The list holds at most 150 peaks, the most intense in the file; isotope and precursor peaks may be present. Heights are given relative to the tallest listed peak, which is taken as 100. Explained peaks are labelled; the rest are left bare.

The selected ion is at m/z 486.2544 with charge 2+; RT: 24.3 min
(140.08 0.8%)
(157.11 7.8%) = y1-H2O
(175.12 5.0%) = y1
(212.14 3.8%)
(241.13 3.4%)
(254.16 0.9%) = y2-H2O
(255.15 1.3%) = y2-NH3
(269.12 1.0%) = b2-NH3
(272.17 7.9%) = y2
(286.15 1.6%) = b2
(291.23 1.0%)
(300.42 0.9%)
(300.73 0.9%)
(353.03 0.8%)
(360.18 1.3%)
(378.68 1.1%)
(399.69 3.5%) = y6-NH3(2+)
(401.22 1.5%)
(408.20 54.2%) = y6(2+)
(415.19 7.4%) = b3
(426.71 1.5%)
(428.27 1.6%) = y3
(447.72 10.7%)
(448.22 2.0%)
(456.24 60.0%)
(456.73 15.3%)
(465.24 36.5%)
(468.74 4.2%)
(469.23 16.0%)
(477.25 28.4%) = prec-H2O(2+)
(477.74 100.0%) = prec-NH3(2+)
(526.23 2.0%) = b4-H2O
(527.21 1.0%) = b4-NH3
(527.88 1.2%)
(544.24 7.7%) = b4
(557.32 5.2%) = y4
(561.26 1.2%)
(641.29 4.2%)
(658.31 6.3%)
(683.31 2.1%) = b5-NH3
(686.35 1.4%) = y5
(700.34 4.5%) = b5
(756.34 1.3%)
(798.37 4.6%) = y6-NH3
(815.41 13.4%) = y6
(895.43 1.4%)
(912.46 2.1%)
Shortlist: {"REEERPR": 0.99}
Modified residues: none
Chemical formula: C38H66N16O14
Theoretical neutral mass: 970.4944 Da
Error: -0.2 ppm
Explained intensity: 59%
Measured neutral mass: 970.494 Da

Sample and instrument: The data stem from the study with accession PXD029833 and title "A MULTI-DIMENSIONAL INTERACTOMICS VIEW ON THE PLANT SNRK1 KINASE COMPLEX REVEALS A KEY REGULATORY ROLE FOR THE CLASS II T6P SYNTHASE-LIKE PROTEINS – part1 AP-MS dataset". Sampled organism(s): Arabidopsis thaliana. Proteolysis was carried out with trypsin.